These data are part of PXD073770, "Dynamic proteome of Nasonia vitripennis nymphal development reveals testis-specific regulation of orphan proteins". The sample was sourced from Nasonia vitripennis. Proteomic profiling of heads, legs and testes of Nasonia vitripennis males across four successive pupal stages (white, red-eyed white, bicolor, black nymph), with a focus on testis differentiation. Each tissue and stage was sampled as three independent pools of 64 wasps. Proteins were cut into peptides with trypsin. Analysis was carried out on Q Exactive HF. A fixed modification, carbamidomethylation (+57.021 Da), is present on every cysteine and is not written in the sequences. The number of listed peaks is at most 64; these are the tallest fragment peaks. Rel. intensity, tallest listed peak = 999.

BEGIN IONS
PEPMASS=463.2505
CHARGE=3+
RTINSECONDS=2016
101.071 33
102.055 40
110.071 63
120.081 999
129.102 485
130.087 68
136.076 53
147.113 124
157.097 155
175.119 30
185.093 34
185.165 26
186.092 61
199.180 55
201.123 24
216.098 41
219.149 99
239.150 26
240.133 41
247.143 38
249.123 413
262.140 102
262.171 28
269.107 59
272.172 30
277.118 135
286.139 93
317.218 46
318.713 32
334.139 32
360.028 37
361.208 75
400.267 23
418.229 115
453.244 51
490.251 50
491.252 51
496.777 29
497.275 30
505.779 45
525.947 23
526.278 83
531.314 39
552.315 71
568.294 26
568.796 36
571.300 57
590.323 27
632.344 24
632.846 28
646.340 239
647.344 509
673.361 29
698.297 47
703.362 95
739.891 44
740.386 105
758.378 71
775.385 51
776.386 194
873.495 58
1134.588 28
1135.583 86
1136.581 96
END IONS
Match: FVMHTMQIKPR [0.99]
Precursor error: +2.3 ppm
Explained intensity: 25%
Bond coverage: 6 of 10
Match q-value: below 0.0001
Source protein: Tripeptidyl-peptidase 2 (100122357, A0A7M7IQV3)
Protein positions: 697-707
Organism: Nasonia vitripennis
Neutral mass: 1386.730 Da
Order taken from the database: F1-V2, T5-I8
Ion assignments: [(101.071, "imm. Q"), (110.071, "imm. H"), (120.081, "imm. F"), (175.119, "y(1)+"), (219.149, "a(2)+"), (247.143, "b(2)+"), (272.172, "y(2)+"), (400.267, "y(3)+"), (496.777, "y(8)-H2O++"), (497.275, "y(8)-H2O++ isotope"), (505.779, "y(8)++"), (571.300, "y(9)++"), (873.495, "y(7)+")]
Further peaks fit a co-eluting peptide: FEGVEVDK (2+, m/z 461.73): y(1)+ 147.113, y(2)+ 262.140, b(2)+ 277.118, b(3)+ 334.139, y(3)+ 361.208, y(4)+ 490.251, y(6)+ 646.340, y(7)+ 775.385